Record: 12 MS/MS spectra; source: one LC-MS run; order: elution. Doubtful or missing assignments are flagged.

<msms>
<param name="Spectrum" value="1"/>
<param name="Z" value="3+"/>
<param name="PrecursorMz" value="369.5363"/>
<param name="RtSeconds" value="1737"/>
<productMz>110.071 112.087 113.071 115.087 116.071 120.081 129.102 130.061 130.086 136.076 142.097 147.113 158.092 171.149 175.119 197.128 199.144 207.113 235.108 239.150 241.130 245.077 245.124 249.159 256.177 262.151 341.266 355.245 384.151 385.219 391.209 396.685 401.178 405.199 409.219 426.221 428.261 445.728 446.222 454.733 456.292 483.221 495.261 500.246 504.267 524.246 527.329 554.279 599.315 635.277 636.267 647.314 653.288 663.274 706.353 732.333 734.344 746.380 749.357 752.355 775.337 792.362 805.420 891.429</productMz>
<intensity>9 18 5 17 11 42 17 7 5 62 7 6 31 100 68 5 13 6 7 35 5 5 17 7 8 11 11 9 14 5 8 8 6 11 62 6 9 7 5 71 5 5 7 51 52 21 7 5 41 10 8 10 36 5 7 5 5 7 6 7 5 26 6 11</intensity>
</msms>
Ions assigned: 175.119 y1, 262.151 y2, 409.219 y3, 524.246 y4, 653.288 y5, 405.199 y6 2+, 454.733 y7 2+, 504.267 y8 2+, 199.144 b2, 158.092 y1-NH3, 245.124 y2-NH3, 391.209 y3-H2O, 635.277 y5-H2O, 636.267 y5-NH3, 792.362 y6-NH3, 396.685 y6-NH3 2+, 891.429 y7-NH3, 445.728 y7-H2O 2+, 446.222 y7-NH3 2+, 495.261 y8-H2O 2+, 171.149 a2, 207.113 int FS-CO, 235.108 int FS, 245.077 int ED, 256.177 int VR, 355.245 int VVR, 385.219 int VRE, 401.178 int RED, 500.246 int VRED, 112.087 R-NH3 immonium, 120.081 F immonium
Top hit: VVVREDFSR (99%)
Bonds covered: 8 of 8

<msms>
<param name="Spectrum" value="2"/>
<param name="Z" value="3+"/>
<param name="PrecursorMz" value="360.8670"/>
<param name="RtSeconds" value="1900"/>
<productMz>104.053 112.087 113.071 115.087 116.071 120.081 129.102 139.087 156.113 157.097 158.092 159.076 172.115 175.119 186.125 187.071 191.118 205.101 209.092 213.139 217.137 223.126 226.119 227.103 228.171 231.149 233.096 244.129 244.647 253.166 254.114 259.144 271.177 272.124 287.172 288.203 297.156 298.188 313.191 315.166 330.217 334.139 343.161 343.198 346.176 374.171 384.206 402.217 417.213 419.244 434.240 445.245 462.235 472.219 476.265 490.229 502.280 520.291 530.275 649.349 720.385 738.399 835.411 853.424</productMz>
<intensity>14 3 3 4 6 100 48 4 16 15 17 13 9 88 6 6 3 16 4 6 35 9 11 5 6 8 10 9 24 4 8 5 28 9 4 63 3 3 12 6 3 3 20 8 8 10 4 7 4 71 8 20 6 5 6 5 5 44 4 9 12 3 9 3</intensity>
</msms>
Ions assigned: 175.119 y1, 288.203 y2, 419.244 y3, 520.291 y4, 738.399 y6, 853.424 y7, 228.171 b2, 343.198 b3, 158.092 y1-NH3, 271.177 y2-NH3, 402.217 y3-NH3, 502.280 y4-H2O, 649.349 y5-H2O, 720.385 y6-H2O, 835.411 y7-H2O, 159.076 int DA-CO, 187.071 int DA, 205.101 int TM-CO, 233.096 int TM, 244.129 int KD, 315.166 int KDA, 334.139 int DAF, 462.235 int KDAF, 104.053 M immonium, 112.087 R-NH3 immonium, 120.081 F immonium
Top hit: VKDAFTMIR (95%)
Bonds covered: 6 of 8

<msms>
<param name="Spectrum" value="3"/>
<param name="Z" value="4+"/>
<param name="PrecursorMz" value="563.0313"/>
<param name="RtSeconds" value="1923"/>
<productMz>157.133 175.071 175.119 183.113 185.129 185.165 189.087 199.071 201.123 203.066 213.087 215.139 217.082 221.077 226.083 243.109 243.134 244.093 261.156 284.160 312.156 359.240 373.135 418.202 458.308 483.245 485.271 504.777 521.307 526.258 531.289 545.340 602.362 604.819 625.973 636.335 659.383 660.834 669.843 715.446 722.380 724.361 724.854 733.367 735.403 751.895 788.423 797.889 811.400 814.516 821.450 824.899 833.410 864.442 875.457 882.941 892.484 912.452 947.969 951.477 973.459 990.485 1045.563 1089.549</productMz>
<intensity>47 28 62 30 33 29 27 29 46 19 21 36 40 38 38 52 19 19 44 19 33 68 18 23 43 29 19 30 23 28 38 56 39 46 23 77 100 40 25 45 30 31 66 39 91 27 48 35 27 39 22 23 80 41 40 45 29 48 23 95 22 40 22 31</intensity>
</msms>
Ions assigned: 175.119 y1, 418.202 y3, 531.289 y4, 659.383 y5, 788.423 y6, 1045.563 y8, 604.819 y9 2+
Top hit: NLIEQAEQDYEKEKLNER (90%)
Bonds covered: 7 of 17

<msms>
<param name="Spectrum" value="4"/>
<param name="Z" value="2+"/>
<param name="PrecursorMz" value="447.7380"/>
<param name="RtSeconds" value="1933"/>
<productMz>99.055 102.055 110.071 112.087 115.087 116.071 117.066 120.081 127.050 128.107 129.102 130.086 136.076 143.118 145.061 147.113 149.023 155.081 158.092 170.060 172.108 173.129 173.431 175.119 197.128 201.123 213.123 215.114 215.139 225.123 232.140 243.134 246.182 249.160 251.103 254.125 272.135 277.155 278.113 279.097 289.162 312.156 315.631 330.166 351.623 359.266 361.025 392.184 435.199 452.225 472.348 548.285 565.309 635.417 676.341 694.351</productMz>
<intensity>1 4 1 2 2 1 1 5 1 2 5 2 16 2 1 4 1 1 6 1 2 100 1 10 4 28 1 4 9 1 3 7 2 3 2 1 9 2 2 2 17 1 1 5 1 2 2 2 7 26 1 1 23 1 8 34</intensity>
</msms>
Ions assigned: 175.119 y1, 232.140 y2, 289.162 y3, 452.225 y4, 565.309 y5, 694.351 y6, 201.123 b2, 330.166 b3, 158.092 y1-NH3, 215.114 y2-NH3, 272.135 y3-NH3, 435.199 y4-NH3, 548.285 y5-NH3, 676.341 y6-H2O, 312.156 b3-H2O, 173.129 a2, 215.139 int LE-CO, 225.123 int LE-H2O, 243.134 int LE, 249.160 int LY-CO, 277.155 int LY, 278.113 int YGG, 102.055 E immonium, 112.087 R-NH3 immonium, 136.076 Y immonium
Top hit: SLELYGGR (95%)
Bonds covered: 6 of 7

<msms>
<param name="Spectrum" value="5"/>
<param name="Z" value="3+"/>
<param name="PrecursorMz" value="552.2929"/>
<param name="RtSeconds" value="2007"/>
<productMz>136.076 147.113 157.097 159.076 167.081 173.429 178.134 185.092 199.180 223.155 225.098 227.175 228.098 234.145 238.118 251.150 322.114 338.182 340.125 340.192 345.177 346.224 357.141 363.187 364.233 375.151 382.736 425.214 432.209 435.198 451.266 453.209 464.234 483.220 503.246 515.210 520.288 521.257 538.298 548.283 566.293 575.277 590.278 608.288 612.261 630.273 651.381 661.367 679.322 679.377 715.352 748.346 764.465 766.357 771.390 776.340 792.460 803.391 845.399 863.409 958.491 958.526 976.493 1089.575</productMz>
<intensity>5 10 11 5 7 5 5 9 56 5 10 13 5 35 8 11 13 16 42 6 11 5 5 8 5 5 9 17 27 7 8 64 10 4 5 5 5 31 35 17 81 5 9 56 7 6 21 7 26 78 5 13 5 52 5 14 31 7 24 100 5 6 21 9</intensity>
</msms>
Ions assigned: 147.113 y1, 234.145 y2, 363.187 y3, 521.257 y5, 976.493 y10, 1089.575 y11, 771.390 y15 2+, 227.175 b2, 566.293 b5, 679.377 b6, 340.192 b6 2+, 345.177 y3-H2O, 432.209 y4-H2O, 503.246 y5-H2O, 958.491 y10-H2O, 548.283 b5-H2O, 661.367 b6-H2O, 199.180 a2, 538.298 a5, 651.381 a6, 322.114 int DSH-H2O, 338.182 int SHL, 340.125 int DSH, 375.151 int ASES, 453.209 int LDSH
Top hit: LLDSHLVPSATASESK (98%)
Bonds covered: 8 of 15

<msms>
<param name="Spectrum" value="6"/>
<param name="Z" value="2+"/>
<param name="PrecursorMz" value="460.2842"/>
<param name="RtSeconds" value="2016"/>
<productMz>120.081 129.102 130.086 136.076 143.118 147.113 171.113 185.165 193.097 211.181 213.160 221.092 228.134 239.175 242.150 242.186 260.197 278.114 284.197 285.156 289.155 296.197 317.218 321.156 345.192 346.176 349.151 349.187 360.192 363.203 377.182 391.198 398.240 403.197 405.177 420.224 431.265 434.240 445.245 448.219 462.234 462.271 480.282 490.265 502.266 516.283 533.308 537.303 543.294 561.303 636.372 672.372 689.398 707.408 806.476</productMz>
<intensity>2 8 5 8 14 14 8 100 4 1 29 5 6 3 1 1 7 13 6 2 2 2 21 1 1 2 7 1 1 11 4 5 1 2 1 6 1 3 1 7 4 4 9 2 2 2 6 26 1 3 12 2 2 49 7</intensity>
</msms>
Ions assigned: 147.113 y1, 260.197 y2, 317.218 y3, 636.372 y6, 707.408 y7, 213.160 b2, 284.197 b3, 129.102 y1-H2O, 130.086 y1-NH3, 242.186 y2-H2O, 689.398 y7-H2O, 185.165 a2, 143.118 int GL-CO, 171.113 int GL, 242.150 int AGL, 377.182 int TFAG, 391.198 int ATFA, 120.081 F immonium
Top hit: VLATFAGLK (75%); none of these (25%)

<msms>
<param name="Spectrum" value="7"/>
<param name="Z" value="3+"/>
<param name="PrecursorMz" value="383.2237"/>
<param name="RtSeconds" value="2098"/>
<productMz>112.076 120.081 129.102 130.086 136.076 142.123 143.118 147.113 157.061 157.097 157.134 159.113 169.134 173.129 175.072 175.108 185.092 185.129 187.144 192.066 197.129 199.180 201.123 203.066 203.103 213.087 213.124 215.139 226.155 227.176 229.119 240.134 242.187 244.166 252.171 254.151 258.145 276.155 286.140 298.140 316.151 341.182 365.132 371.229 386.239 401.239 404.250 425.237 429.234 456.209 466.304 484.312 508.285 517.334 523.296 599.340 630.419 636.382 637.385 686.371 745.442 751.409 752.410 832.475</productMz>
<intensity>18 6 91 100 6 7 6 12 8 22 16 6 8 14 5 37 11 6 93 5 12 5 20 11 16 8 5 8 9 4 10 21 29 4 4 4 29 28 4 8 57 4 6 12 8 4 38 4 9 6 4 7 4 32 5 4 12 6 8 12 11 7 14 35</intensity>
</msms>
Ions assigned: 147.113 y1, 276.155 y2, 404.250 y3, 517.334 y4, 630.419 y5, 745.442 y6, 832.475 y7, 203.103 b2, 129.102 y1-H2O, 130.086 y1-NH3, 258.145 y2-H2O, 386.239 y3-H2O, 185.092 b2-H2O, 175.108 a2, 298.140 int ISD-H2O, 316.151 int ISD, 371.229 int LKE, 429.234 int ISDI, 484.312 int ILKE
Top hit: TTISDILKEK (99%)
Bonds covered: 8 of 9

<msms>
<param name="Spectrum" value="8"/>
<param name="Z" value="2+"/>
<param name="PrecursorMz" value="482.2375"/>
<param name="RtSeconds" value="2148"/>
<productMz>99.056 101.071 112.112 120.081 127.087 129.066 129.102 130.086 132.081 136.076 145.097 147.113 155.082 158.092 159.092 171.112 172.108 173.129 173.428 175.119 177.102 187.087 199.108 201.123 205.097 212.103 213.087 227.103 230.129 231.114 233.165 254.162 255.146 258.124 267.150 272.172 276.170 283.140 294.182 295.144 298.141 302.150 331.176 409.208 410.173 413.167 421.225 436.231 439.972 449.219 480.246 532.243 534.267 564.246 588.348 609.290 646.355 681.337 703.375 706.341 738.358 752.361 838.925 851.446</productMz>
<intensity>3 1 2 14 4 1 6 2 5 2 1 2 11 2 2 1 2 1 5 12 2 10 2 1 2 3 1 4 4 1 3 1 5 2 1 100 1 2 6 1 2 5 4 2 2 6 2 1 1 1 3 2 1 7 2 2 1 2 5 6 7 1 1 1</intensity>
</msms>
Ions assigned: 175.119 y1, 272.172 y2, 534.267 y4, 681.337 y5, 738.358 y6, 129.066 b2, 283.140 b4, 158.092 y1-NH3, 254.162 y2-H2O, 255.146 y2-NH3, 101.071 a2, 127.087 int GP-CO, 155.082 int GP, 177.102 int GF-CO, 205.097 int GF, 212.103 int GPG, 213.087 int DP, 267.150 int FF-CO, 295.144 int FF, 302.150 int PGF, 410.173 int FFD, 449.219 int PGFF, 564.246 int PGFFD, 120.081 F immonium
Top hit: AGPGFFDPR (90%)
Bonds covered: 6 of 8

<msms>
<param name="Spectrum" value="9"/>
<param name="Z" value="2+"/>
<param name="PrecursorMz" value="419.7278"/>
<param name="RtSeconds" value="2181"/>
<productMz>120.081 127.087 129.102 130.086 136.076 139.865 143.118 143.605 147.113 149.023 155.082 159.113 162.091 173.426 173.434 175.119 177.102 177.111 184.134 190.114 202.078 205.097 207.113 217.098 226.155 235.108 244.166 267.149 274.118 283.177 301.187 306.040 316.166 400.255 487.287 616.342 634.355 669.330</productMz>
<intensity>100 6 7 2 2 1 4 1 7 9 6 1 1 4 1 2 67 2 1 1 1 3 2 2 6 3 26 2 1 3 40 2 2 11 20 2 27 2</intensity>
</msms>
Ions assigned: 147.113 y1, 244.166 y2, 301.187 y3, 400.255 y4, 487.287 y5, 634.355 y6, 205.097 b2, 129.102 y1-H2O, 130.086 y1-NH3, 226.155 y2-H2O, 283.177 y3-H2O, 616.342 y6-H2O, 177.102 a2, 127.087 int GP-CO, 155.082 int GP, 207.113 int FS-CO, 217.098 int FS-H2O, 235.108 int FS, 120.081 F immonium
Top hit: GFFSVGPK (95%)
Bonds covered: 6 of 7

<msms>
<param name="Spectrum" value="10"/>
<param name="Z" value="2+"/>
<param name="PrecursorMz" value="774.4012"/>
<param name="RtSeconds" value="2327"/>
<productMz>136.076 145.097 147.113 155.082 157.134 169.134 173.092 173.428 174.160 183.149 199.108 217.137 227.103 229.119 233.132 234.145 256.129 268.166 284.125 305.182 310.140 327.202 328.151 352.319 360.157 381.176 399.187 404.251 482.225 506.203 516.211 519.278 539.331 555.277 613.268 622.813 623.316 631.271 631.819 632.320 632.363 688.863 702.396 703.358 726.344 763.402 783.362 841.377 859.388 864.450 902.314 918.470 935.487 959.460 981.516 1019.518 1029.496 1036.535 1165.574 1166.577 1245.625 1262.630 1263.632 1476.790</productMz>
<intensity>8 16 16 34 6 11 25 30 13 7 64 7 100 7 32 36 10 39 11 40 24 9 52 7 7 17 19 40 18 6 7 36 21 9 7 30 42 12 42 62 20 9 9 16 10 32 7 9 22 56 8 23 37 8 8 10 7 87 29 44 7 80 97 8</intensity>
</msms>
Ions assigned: 147.113 y1, 234.145 y2, 305.182 y3, 864.450 y8, 935.487 y9, 1036.535 y10, 1165.574 y11, 1262.630 y12, 631.819 y12 2+, 173.092 b2, 1019.518 y10-NH3, 622.813 y12-H2O 2+, 155.082 b2-H2O, 268.166 b3-H2O, 145.097 a2, 199.108 int PE-CO, 227.103 int PE, 229.119 int ID, 310.140 int PET-H2O, 328.151 int PET, 360.157 int MID, 399.187 int PETA, 623.316 y12-H2O 2+ iso1, 632.320 y12 2+ iso1, 1263.632 y12 iso1
Top hit: ATLPETASMIDLASK (99%)
Bonds covered: 9 of 14

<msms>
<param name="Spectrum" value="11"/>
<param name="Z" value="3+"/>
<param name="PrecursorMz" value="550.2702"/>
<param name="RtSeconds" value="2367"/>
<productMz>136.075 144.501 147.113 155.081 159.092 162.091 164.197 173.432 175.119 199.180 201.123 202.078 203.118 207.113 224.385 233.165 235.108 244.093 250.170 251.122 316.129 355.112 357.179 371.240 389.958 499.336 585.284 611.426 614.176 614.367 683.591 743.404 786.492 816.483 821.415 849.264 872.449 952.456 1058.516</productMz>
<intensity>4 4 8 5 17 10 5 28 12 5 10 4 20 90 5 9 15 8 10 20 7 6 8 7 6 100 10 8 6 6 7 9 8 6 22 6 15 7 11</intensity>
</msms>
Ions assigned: 147.113 y1, 499.336 y4, 250.170 y4 2+, 614.367 y5, 743.404 y6, 872.449 y7, 1058.516 y8, 235.108 b2, 585.284 y9-NH3 2+, 207.113 a2, 244.093 int DQ, 316.129 int WE, 357.179 int LDQ, 159.092 W immonium
Top hit: SFLDQWEEDPRVK (99%)
Bonds covered: 7 of 12

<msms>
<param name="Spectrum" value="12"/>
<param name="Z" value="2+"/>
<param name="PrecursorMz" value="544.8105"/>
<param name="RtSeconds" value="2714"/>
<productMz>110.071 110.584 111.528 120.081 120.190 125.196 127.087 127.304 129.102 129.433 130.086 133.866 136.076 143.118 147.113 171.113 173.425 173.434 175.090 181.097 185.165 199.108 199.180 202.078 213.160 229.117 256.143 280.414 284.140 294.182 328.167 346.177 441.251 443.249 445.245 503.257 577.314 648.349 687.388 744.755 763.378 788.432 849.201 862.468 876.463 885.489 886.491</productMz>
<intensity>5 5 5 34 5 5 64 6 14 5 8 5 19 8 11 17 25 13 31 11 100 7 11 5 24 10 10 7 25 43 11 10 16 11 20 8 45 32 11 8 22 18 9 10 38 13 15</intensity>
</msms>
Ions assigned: 147.113 y1, 294.182 y2, 577.314 y4, 648.349 y5, 763.378 y6, 876.463 y7, 213.160 b2, 129.102 y1-H2O, 130.086 y1-NH3, 185.165 a2, 229.117 int LD, 256.143 int PW-CO, 284.140 int PW, 120.081 F immonium
Top hit: LVLDAPWFK (98%)
Bonds covered: 6 of 8

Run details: Protease for the digest: trypsin. Recorded with HCD fragmentation (instrument: Orbitrap Fusion).